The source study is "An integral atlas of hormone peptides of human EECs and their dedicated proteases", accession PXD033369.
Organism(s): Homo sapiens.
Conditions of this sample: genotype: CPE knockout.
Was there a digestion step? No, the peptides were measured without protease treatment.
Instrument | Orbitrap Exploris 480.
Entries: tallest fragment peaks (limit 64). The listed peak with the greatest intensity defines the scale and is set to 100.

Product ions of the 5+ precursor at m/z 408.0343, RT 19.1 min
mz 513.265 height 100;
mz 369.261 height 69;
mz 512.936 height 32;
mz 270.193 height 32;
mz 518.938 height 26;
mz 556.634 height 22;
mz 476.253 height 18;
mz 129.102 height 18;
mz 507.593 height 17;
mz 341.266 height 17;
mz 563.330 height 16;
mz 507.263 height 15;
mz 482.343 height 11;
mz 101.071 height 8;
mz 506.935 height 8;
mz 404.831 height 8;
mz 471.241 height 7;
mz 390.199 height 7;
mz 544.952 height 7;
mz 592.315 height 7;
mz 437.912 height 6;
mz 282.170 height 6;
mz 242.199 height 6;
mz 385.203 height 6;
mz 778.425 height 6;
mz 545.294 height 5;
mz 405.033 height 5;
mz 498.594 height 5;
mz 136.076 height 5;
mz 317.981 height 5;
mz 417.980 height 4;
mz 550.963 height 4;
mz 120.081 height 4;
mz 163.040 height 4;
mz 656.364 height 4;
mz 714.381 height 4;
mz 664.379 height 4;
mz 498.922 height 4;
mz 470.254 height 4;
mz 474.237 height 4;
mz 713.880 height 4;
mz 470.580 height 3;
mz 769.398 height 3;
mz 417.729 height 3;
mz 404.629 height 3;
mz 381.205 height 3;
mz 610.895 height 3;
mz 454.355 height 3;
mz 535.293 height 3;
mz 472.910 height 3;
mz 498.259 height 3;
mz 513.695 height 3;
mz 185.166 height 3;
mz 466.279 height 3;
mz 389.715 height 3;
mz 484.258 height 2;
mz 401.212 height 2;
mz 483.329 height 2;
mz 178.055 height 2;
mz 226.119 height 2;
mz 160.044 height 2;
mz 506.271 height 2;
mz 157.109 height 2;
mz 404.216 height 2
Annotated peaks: y3 (466.279) | y4 (563.330) | y4(2+) (282.170) | y5 (664.379) | y6 (778.425) | y6(2+) (389.715) | y7(2+) (471.241) | y8(2+) (535.293) | y9(2+) (592.315) | y10(2+) (656.364) | y10(3+) (437.912) | y11(2+) (713.880) | y11(3+) (476.253) | y12(3+) (518.938) | y13(3+) (556.634) | b2 (270.193) | b3 (369.261) | b4 (482.343) | y1-18 (157.109) | y6-17(2+) (381.205) | y12-17(2+) (769.398) | a2 (242.199) | a3 (341.266) | parent-17(5+) (404.629) | Imm-Q (101.071) | Imm-Y (136.076) | y11(2+) 13C (714.381)
Suggested sequence: RLVIQDKNKYNTPKYR
ID confidence: confident
PTMs: none
Elemental formula: C91H150N28O25
Precursor error: +1.2 ppm
Matched intensity: 49%
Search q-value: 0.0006
Source protein: Large ribosomal subunit protein uL18 (RPL5, P46777)
Residues: 35-50
Order not fixed by the main ion series: R1-L2, K14-R16